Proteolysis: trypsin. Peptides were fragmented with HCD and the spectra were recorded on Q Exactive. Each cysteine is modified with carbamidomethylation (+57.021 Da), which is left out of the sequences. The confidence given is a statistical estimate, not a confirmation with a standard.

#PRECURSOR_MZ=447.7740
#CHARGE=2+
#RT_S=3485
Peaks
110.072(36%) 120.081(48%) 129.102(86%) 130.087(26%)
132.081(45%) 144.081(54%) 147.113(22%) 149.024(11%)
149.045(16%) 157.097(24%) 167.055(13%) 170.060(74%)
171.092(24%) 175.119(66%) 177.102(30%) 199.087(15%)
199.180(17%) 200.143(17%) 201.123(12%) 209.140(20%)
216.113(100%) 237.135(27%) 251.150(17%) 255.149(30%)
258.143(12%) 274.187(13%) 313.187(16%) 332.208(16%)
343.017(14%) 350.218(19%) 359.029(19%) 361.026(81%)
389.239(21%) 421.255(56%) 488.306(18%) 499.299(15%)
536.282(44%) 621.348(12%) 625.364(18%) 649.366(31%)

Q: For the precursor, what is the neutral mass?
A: Result 893.533 Da; calc: (m/z − 1.00728) × 2.

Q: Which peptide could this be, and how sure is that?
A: (+43.01)-IIHVLEK (0.85)

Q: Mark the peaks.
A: 129.102: a1, 110.072: immonium H, 130.087: y1-NH3, 157.097: b1, 147.113: y1, 389.239: y3, 350.218: IHV internal, 625.364: y5, 488.306: y4, 313.187: y5(2+), 258.143: y2-H2O

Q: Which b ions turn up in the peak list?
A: b1.

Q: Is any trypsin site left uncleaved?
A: None.

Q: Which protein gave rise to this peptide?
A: BAG family molecular chaperone regulator 4 (BAG4, O95429), residues 383 to 389.

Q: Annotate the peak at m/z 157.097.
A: The annotation at m/z 157.097 is b1, which stands for the first residue (I), charge 1+.